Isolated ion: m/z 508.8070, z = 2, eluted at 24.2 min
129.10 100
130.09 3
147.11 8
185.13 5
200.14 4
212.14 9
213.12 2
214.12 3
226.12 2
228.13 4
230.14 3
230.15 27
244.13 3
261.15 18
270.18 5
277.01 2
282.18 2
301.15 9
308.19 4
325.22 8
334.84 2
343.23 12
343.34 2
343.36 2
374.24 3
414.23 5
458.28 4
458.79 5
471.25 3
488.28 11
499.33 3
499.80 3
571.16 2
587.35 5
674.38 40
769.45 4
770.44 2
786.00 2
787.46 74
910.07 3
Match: TKLSVNINK
Estimated probability: 99%
PTMs: none
Molecular formula: C44H81N13O14
Precursor mass error: -3.1 ppm
Matched intensity: 89%
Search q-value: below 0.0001
From protein: Pyridoxine 5'-phosphate synthase (pdxJ, A5FJ95)
Taxon: Flavobacterium johnsoniae
Ions assigned:
y1 147.11
y2 261.15
y3 374.24
y4 488.28
y5 587.35
y6 674.38
y7 787.46
y8²⁺ 458.28
b2 230.15
b3 343.23
y1-H2O 129.10
y1-NH3 130.09
y2-NH3 244.13
y4-NH3 471.25
y7-H2O 769.45
y7-NH3 770.44
b2-H2O 212.14
b2-NH3 213.12
b3-H2O 325.22
parent-H2O²⁺ 499.80
internal NI-CO 200.14
internal VN 214.12
internal NI 228.13
internal SVN 301.15
internal LSVN 414.23

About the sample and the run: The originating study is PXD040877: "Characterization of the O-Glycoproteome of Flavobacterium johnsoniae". Biological source: Flavobacterium johnsoniae UW101. Recorded for this sample: strain: UW101; extract: SDS-PAGE gel bands, trypsin digest. Protease used: trypsin. Instrument for these spectra: Orbitrap Fusion Lumos.